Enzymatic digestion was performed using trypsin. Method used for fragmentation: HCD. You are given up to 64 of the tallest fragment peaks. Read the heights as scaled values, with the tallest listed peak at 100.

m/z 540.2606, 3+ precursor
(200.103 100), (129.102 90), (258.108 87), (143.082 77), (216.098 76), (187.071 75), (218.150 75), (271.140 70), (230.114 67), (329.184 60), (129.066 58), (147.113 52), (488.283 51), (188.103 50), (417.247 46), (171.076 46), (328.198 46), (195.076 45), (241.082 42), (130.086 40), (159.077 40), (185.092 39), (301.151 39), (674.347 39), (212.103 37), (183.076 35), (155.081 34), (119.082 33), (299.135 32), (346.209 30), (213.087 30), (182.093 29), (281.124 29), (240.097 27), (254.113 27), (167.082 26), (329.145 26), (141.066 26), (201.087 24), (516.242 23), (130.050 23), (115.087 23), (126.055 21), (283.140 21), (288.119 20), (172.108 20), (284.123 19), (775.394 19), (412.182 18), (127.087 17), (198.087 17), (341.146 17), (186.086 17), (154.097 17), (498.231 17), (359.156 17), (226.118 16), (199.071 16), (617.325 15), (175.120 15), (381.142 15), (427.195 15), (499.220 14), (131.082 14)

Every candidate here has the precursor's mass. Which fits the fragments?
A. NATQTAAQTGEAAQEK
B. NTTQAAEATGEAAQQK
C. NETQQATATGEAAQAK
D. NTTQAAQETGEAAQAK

Result: D, NTTQAAQETGEAAQAK. For the b and y ions, the match counts are 3 for A, 4 for B, 8 for C and 10 for D.

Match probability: 99%
Peak annotations: 147.113: y(1), 218.150: y(2), 346.209: y(3), 417.247: y(4), 488.283: y(5), 617.325: y(6), 674.347: y(7), 775.394: y(8), 216.098: b(2), 516.242: b(5), 129.102: y(1)-H2O, 130.086: y(1)-NH3, 328.198: y(3)-H2O, 329.184: y(3)-NH3, 198.087: b(2)-H2O, 199.071: b(2)-NH3, 299.135: b(3)-H2O, 427.195: b(4)-H2O, 498.231: b(5)-H2O, 499.220: b(5)-NH3, 188.103: a(2), 240.097: internal GEA-H2O, 258.108: internal GEA, 271.140: internal QAA, 283.140: internal TQA-H2O, 288.119: internal ETG, 301.151: internal TQA, 329.145: internal AQE, 341.146: internal QET-H2O, 359.156: internal QET